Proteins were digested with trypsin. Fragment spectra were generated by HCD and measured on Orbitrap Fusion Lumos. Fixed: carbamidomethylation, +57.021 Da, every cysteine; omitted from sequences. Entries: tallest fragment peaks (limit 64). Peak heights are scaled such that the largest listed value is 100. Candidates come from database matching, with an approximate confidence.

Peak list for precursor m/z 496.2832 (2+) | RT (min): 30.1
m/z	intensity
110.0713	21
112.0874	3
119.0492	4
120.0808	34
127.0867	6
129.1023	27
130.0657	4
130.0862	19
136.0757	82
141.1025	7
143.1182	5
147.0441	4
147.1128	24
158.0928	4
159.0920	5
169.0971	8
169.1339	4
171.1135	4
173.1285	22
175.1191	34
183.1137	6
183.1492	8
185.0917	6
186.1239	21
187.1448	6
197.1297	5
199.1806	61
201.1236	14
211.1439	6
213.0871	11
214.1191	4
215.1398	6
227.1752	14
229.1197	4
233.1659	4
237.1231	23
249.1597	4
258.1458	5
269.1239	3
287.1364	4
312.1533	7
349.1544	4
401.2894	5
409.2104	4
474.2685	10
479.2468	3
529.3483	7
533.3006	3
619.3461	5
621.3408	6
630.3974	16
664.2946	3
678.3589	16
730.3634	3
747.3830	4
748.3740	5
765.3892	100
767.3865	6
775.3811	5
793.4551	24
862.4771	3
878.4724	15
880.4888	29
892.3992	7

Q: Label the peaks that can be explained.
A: y1+ +R = 175.1191, y4+ +GLE = 474.2685, y5+ +F = 621.3408, y6+ +G = 678.3589, y7+ +S = 765.3892, y8+ +L = 878.4724, b2+ +LL = 227.1752, y1-NH3+ = 158.0928, y2-NH3+ = 287.1364, y7-H2O+ = 747.3830, a2+ = 199.1806, int. LSG = 258.1458, Imm-R-NH3 = 112.0874, Imm-F = 120.0808

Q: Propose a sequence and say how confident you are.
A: LLSGFGLER - 99%